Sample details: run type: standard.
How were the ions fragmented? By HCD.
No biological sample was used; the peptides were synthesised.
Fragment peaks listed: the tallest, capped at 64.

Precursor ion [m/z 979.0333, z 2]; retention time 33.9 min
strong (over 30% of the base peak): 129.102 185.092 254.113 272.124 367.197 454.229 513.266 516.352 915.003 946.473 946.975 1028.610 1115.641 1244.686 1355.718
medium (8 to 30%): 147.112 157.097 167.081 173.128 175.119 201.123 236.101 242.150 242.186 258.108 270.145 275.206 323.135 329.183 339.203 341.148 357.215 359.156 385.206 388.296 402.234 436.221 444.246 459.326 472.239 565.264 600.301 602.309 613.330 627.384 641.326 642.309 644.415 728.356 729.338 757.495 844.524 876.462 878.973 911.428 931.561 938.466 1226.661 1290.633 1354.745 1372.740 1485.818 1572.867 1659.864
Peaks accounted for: 1028.61 y10, 254.11 internal SPS-H2O, 1115.64 y11, 272.12 internal SPS, 129.10 y1-H2O, 1244.69 y12, 185.09 internal SP, 516.35 y5, 513.27 internal PSSLQ, 1355.72 y13-NH3, 367.20 b4-H2O, 454.23 b5-H2O, 1372.74 y13, 385.21 b4, 157.10 internal SP-CO, 357.22 a4, 275.21 y2, 644.42 y6, 173.13 a2, 472.24 b5, 627.38 y6-NH3, 444.25 a5, 1226.66 y12-H2O, 844.52 y8, 242.19 internal LK, 242.15 internal LQ, 201.12 b2, 167.08 internal SP-H2O, 757.50 y7, 258.11 internal QE, 878.97 y17^2+, 359.16 internal SPSS, 1485.82 y14, 642.31 internal PSSLQE, 147.11 y1, 931.56 y9, 388.30 y3, 329.18 internal SLQ, 1354.75 y13-H2O, 1659.86 y16, 1572.87 y15, 459.33 y4
Matches:
1. ISPSSLQESPSSLQGALKK (99%)
Elemental formula: C84H145N23O30; Precursor error: -0.4 ppm; Measured neutral mass: 1956.052 Da